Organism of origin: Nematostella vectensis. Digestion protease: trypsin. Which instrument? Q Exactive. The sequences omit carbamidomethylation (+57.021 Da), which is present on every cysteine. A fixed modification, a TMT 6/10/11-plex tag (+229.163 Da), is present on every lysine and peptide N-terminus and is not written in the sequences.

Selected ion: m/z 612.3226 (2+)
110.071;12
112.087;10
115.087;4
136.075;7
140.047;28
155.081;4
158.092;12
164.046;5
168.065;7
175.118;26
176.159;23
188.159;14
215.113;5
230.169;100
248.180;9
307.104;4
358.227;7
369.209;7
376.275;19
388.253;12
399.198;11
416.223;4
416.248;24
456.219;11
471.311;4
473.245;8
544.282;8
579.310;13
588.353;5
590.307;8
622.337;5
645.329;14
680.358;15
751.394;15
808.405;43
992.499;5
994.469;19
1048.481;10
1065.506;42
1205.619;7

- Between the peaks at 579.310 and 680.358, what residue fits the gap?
  The distance between the peaks is 101.048, which fits the residue mass of threonine (T), 101.048.

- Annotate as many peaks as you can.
  175.118: y1, 416.223: y4, 473.245: y5, 544.282: y6, 645.329: y7, 416.248: b1, 579.310: b2, 680.358: b3, 751.394: b4, 992.499: b7, 158.092: y1-NH3, 215.113: y2-NH3, 399.198: y4-NH3, 456.219: y5-NH3, 388.253: a1, 112.087: imm. R-NH3, 136.075: imm. Y, 230.169: whole tag

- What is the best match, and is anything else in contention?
  WYTAGPSGR (confidence 0.99)

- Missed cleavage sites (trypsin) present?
  Count: 0.

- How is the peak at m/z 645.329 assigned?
  m/z 645.329, ion y7, the last 7 residues (TAGPSGR), charge 1+.